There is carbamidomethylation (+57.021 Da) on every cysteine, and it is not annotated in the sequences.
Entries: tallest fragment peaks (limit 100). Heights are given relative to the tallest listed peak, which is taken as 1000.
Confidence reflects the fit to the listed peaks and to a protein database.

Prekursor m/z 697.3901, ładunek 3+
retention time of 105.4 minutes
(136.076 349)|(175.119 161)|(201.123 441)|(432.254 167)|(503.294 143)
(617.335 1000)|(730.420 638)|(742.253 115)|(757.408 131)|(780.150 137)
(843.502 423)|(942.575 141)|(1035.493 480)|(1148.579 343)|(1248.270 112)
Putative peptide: DIYTGDKLEIVILNASGIR
ID confidence: strong
Could also be: none found
Modifications: none
Elemental formula: C93H156N24O30
Explained intensity: 90%
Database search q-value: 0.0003
Protein match: Proteasome subunit beta (KK1_019077, A0A151TBQ9)
Organism: Cajanus cajan
Ions assigned: 136.076 imm(Y) | 175.119 y1 | 201.123 a2 | 432.254 y4 | 503.294 y5 | 617.335 y6 | 730.420 y7 | 843.502 y8 | 942.575 y9 | 1035.493 b9 | 1148.579 b10

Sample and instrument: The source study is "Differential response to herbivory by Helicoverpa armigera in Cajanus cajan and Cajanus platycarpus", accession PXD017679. Material from Cajanus cajan was analysed. Sample conditions: material: leaf. The digestion used trypsin. Data acquired on Q Exactive HF.